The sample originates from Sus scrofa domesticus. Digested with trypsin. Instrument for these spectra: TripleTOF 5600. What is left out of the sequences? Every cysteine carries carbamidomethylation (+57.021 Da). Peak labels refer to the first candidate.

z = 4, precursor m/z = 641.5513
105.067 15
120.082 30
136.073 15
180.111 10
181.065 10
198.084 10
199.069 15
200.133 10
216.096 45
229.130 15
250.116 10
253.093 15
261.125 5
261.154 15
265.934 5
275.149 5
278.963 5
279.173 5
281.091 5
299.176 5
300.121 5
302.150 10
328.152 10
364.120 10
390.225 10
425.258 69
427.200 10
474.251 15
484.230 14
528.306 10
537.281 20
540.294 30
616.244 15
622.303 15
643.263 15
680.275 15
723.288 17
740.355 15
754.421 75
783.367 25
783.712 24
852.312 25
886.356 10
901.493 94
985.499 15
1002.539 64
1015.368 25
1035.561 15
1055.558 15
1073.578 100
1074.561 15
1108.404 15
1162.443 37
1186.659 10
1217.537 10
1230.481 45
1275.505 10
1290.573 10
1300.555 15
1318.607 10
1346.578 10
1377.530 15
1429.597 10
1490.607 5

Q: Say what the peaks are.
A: {"y3 +HIR": 425.26, "y4 +D": 540.29, "y6 +IT": 754.42, "y7 +F": 901.49, "y8 +T": 1002.54, "y9 +A": 1073.58, "y9^2+": 537.28, "y10 +I": 1186.66, "y18^3+": 740.36, "y19^3+ +E": 783.37, "b2 +SQ": 216.10, "b10": 1230.48, "b11 +F": 1377.53, "b12 +I": 1490.61, "y8-17": 985.50, "y9-18": 1055.56, "b2-18": 198.08, "b2-17": 199.07, "b11-18^2+": 680.28, "int. DH": 253.09, "immonium F": 120.08, "immonium Y": 136.07}

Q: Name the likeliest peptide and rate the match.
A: SQEGYDHSYYFIATFITDHIR
Estimated confidence: very strong

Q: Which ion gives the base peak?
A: At m/z 1073.578 the ion is y9, which denotes the last 9 residues (ATFITDHIR), charge 1+.

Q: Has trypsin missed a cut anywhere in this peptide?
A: Zero missed sites.

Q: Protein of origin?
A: S-formylglutathione hydrolase (ESD, Q9GJT2), residues 254 to 274; the same sequence is also encoded elsewhere (other genes: 4).

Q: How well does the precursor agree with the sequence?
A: By calculation the m/z is 641.5527, which means an error of -2.1 ppm.